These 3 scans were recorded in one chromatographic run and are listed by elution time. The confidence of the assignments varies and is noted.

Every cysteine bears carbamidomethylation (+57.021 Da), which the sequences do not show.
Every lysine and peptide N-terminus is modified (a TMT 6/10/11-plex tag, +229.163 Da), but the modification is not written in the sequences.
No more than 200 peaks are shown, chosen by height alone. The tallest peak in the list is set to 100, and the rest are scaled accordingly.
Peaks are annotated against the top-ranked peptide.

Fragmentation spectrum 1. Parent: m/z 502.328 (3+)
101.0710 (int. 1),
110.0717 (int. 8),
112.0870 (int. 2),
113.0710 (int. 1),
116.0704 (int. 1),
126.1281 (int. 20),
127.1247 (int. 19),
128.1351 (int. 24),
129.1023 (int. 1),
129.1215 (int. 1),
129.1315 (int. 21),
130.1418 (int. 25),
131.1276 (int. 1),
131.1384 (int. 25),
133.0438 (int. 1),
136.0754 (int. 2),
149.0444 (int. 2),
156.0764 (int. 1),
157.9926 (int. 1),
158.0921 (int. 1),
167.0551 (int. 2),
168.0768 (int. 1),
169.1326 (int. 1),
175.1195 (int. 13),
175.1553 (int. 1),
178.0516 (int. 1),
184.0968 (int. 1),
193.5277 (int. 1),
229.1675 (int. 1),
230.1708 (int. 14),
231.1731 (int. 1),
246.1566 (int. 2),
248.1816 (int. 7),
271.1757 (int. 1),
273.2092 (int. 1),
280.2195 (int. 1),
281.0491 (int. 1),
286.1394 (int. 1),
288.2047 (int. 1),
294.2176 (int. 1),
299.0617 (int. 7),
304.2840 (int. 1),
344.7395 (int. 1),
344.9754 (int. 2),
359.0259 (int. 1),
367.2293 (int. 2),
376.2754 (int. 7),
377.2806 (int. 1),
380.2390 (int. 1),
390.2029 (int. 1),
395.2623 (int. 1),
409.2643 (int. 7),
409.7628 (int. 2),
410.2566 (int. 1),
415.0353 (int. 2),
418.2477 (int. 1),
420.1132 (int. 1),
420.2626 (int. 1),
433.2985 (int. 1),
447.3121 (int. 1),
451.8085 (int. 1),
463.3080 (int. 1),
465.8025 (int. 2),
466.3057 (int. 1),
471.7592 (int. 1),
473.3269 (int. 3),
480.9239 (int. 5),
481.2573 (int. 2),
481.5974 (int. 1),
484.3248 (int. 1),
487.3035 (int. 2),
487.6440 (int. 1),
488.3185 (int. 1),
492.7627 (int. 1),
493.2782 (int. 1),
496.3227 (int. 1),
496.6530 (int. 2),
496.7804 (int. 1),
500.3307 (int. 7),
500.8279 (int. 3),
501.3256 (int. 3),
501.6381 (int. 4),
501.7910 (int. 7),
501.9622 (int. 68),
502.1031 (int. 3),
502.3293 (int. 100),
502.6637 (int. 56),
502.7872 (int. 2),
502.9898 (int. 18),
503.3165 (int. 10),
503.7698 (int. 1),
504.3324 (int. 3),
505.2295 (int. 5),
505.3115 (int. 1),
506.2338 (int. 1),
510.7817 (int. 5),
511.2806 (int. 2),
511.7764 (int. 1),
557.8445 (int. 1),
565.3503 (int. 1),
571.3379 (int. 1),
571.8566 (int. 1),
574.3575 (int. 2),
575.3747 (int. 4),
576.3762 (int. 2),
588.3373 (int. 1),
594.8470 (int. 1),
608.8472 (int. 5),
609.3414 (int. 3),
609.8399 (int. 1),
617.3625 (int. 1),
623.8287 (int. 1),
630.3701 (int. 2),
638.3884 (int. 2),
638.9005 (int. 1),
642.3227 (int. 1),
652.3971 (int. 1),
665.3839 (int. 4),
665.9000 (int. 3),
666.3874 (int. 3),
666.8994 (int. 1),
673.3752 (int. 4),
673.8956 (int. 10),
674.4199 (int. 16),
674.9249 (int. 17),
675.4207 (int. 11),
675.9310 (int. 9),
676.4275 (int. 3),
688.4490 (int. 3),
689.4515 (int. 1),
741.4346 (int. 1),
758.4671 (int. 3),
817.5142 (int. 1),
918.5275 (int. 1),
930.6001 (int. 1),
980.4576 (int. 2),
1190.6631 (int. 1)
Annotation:
  376.28 y1
  504.33 y2
  575.37 y3
  688.45 y4
  918.53 y6
  294.22 b1^2
  344.74 b2^2
  817.51 b3
  409.26 b3^2
  930.60 b4
  465.80 b4^2
  565.35 b6^2
  487.30 y2-17
  496.32 parent-18^3
  496.65 parent-17^3
  101.07 imm. Q
  230.17 whole tag
  126.13 reporter ion
  127.12 reporter ion
  128.14 reporter ion
  129.13 reporter ion
  130.14 reporter ion
  131.14 reporter ion
  231.17 whole tag isotope
  377.28 y1 isotope
  409.76 b3^2 isotope
  466.31 b4^2 isotope
  576.38 y3 isotope
  689.45 y4 isotope
Top candidate: KTELAQK
P(correct): 90%
Lower-ranked matches: none
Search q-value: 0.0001 | Source protein: IST1 homolog (Ist1, Q568Z6)

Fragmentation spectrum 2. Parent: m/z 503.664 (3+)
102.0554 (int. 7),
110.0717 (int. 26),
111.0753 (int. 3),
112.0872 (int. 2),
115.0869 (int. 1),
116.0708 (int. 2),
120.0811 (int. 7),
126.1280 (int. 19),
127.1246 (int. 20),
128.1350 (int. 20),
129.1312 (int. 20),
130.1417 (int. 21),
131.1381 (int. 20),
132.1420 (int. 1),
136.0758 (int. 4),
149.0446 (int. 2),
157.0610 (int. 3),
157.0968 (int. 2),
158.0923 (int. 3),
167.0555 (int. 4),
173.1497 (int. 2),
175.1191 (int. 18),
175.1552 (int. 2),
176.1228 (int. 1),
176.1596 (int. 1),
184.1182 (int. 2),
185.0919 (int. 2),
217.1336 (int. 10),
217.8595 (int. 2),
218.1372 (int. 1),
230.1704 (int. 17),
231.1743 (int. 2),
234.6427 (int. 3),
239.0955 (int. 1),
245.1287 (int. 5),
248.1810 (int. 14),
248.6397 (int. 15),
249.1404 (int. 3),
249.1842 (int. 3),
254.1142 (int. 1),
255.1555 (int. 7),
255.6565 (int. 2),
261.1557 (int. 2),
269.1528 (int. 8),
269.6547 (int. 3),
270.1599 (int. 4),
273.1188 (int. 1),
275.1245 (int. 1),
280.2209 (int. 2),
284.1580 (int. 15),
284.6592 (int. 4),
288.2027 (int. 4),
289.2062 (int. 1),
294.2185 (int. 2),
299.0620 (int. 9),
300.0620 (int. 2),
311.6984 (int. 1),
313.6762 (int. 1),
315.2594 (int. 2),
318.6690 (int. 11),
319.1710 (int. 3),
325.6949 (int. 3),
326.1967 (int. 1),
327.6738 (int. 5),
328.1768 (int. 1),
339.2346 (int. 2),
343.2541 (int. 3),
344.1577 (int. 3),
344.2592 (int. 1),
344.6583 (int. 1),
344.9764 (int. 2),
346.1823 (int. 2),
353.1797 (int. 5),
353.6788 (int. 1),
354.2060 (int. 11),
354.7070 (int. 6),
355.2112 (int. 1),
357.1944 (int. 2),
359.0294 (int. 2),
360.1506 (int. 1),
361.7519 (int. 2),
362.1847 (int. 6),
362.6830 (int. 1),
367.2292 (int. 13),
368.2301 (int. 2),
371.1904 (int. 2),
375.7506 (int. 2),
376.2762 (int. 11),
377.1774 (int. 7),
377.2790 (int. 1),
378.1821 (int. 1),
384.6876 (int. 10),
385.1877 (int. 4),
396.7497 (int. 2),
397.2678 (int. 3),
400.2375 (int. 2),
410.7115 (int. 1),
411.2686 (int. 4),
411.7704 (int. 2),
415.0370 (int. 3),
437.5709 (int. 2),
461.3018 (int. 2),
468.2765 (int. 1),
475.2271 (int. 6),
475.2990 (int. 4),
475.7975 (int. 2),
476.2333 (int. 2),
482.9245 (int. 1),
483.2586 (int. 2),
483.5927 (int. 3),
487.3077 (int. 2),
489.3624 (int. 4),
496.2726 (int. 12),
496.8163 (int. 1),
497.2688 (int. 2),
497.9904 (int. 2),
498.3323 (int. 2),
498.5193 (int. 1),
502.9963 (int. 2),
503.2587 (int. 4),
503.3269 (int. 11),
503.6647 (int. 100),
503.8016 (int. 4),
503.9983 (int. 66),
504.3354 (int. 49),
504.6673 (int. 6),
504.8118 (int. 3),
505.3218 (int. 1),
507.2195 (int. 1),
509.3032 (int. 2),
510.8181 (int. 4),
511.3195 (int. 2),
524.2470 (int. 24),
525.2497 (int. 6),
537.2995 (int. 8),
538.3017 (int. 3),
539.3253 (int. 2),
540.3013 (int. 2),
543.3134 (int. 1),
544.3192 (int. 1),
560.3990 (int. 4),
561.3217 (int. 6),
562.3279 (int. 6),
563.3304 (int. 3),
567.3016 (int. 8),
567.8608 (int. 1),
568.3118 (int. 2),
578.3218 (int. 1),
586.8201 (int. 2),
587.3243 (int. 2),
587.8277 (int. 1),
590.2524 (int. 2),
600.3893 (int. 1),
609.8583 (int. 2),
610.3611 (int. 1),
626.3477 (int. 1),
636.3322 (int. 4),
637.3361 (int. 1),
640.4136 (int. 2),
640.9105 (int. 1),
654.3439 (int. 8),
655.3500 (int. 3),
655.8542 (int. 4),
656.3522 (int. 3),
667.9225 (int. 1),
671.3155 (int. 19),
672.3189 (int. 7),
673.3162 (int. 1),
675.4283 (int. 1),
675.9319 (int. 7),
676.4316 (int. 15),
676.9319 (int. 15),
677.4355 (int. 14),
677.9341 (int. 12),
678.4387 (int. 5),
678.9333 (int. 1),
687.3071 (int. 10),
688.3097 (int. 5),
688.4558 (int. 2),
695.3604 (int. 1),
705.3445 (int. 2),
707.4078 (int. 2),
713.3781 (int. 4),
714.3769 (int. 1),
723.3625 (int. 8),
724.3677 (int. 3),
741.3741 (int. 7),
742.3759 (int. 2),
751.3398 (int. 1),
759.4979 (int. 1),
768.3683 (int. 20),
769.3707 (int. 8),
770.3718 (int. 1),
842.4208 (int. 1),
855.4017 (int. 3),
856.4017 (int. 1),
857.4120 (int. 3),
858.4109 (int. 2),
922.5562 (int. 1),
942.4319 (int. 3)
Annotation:
  376.28 y1
  489.36 y2
  560.40 y3
  688.46 y4
  759.50 y5
  922.56 y6
  294.22 b1^2
  375.75 b2^2
  411.27 b3^2
  475.30 b4^2
  510.82 b5^2
  497.99 parent-17^3
  503.66 parent^3
  136.08 imm. Y
  230.17 whole tag
  126.13 reporter ion
  127.12 reporter ion
  128.14 reporter ion
  129.13 reporter ion
  130.14 reporter ion
  131.14 reporter ion
  132.14 reporter ion isotope
  231.17 whole tag isotope
  377.28 y1 isotope
  411.77 b3^2 isotope
  475.80 b4^2 isotope
  504.00 parent^3 isotope
  504.34 parent^3 2nd isotope
  504.67 parent^3 3rd isotope
  511.32 b5^2 isotope
Top candidate: KYAQAIK
P(correct): 80%
Lower-ranked matches: KAYQALK [5%]
The fragments do not clearly separate these candidates.
Probable second peptide in the scan: HEASSPFFSDR (3+), giving y1 175.12, y3 377.18, b2 496.27, y4 524.25, b4 654.34, y5 671.32, b5 741.37, y6 768.37, y7 855.40, y8 942.43

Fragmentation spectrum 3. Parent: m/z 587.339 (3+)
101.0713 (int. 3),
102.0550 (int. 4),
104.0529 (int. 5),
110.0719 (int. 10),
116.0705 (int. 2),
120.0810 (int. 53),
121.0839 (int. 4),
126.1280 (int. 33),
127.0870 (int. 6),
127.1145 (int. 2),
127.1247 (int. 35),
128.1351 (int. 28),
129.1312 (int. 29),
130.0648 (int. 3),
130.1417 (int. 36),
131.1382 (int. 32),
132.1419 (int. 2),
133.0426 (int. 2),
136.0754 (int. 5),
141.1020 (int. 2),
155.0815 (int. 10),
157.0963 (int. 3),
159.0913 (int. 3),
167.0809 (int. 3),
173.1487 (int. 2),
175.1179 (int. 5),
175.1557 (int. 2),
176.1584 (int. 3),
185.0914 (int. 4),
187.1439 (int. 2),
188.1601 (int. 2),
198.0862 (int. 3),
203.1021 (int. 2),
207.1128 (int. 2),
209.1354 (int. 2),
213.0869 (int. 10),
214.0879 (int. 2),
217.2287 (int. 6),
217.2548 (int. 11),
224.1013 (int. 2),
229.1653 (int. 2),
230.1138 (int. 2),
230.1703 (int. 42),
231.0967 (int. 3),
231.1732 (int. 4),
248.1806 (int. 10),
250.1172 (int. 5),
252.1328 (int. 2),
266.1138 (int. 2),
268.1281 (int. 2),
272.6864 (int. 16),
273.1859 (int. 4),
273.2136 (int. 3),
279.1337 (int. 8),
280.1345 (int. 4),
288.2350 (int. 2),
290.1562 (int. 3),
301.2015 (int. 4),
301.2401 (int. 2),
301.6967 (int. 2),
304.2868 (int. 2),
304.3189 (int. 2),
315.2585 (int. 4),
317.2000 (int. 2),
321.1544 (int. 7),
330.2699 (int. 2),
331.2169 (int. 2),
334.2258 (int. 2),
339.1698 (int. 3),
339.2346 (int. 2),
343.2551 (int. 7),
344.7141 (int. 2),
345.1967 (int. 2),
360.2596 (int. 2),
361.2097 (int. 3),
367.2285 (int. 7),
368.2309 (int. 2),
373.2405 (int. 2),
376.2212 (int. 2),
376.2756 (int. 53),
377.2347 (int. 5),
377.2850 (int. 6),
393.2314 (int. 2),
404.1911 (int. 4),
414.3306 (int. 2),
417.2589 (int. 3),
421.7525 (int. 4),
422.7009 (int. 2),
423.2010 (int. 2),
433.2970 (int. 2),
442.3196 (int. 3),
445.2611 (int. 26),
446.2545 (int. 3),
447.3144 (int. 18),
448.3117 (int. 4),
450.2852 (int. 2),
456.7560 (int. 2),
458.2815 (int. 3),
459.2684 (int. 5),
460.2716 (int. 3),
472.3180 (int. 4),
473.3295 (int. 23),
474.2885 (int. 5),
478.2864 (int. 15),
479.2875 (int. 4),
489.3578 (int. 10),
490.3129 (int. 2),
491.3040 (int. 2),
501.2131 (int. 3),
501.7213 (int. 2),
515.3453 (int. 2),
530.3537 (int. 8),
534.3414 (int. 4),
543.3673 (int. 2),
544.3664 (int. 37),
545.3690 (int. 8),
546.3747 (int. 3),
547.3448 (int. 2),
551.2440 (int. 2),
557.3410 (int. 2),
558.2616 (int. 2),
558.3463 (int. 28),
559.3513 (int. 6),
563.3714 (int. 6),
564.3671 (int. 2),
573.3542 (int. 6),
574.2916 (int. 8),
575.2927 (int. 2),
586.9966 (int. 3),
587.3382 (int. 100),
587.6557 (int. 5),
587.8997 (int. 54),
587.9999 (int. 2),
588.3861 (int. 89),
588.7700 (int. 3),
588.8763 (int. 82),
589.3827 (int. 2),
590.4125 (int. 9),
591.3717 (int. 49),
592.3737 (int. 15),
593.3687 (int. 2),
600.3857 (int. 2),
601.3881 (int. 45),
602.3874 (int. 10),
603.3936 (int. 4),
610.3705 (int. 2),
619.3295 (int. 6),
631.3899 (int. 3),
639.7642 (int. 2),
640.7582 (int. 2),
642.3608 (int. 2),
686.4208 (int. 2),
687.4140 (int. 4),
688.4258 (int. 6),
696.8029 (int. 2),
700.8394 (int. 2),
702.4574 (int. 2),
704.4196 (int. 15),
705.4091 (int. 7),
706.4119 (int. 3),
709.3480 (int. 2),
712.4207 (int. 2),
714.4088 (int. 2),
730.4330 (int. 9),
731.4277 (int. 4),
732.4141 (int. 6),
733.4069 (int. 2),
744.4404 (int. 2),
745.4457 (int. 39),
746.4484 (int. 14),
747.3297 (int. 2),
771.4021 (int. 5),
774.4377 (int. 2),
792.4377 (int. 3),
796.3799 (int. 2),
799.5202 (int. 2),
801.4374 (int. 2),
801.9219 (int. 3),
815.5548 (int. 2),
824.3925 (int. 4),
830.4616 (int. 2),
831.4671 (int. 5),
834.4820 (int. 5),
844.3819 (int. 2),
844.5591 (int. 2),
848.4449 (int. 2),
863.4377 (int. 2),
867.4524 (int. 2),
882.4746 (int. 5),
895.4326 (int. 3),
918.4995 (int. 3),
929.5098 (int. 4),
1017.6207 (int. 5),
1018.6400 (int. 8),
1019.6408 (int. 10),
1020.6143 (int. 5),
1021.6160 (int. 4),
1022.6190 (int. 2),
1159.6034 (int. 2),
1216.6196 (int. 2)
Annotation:
  376.28 y1
  447.31 y2
  544.37 y3
  272.69 y3^2
  601.39 y4
  301.20 y4^2
  730.43 y5
  918.50 y7
  377.23 b1
  478.29 b2
  591.37 b3
  688.43 b4
  745.45 b5
  712.42 y5-18
  573.35 b3-18
  563.37 a3
  587.34 parent^3
  127.09 internal PG-28
  155.08 internal PG
  157.10 internal PS-28
  167.08 internal PS-18
  185.09 internal PS
  203.10 internal TE-28
  213.09 internal TE-18
  231.10 internal TE
  252.13 internal PGP
  339.17 internal PGPS
  102.06 imm. E
  120.08 imm. F
  230.17 whole tag
  126.13 reporter ion
  127.12 reporter ion
  128.14 reporter ion
  129.13 reporter ion
  130.14 reporter ion
  131.14 reporter ion
  121.08 imm. F isotope
  132.14 reporter ion isotope
  214.09 internal TE-18 isotope
  231.17 whole tag isotope
  273.19 y3^2 isotope
  479.29 b2 isotope
  545.37 y3 isotope
  546.37 y3 2nd isotope
  592.37 b3 isotope
  602.39 y4 isotope
  603.39 y4 2nd isotope
  746.45 b5 isotope
Top candidate: FTLPGPSTEGPAK
P(correct): 99%
Lower-ranked matches: none
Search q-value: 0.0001

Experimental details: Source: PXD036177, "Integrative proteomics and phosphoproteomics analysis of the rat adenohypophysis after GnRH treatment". Source organism: Rattus norvegicus. Experimental condition: material: adenohypophysis; multiplexed conditions: negative control and GnRH (gonadorelin) treated. The protein sample was treated with trypsin for digestion. Mass spectrometer: Q Exactive HF. Fragmentation method: HCD.